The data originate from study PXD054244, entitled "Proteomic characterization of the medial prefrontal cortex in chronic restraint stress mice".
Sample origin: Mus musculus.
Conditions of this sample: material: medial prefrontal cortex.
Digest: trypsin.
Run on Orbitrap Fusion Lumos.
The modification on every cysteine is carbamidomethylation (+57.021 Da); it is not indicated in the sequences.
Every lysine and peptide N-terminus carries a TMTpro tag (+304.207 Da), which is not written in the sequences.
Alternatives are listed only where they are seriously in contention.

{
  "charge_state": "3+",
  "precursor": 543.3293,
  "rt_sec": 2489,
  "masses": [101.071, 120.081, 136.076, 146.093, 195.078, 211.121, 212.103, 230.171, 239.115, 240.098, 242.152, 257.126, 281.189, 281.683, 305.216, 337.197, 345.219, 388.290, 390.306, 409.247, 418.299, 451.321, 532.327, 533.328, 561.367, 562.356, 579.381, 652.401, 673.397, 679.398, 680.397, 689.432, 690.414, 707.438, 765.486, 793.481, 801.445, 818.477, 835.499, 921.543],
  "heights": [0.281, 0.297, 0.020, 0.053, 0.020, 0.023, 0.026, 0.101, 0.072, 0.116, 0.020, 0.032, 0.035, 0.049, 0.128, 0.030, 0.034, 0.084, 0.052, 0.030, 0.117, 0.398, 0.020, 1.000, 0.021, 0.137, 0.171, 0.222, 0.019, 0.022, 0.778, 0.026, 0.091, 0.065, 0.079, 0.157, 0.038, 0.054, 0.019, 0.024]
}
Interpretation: LDFIQQQK (0.99)
Mods: only the fixed ones
Chemical formula: C62[13C]14H124N14[15N]4O20
Precursor error: +4.3 ppm
Intensity explained: 85%
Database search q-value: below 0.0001
Species: Mus musculus
Measured neutral mass: 1626.966 Da
Order taken from the database: none
Fragment annotation:
| m/z | ion |
|---|---|
| 101.07 | immonium Q |
| 120.08 | immonium F |
| 242.15 | int. IQ |
| 257.13 | int. QQ |
| 281.68 | y2-NH3(2+) |
| 305.22 | cleaved tag |
| 390.31 | a1 |
| 418.30 | b1 |
| 451.32 | y1 |
| 533.33 | b2 |
| 561.37 | y2-H2O |
| 562.36 | y2-NH3 |
| 579.38 | y2 |
| 652.40 | a3 |
| 680.40 | b3 |
| 689.43 | y3-H2O |
| 690.41 | y3-NH3 |
| 707.44 | y3 |
| 765.49 | a4 |
| 793.48 | b4 |
| 818.48 | y4-NH3 |
| 835.50 | y4 |
| 921.54 | b5 |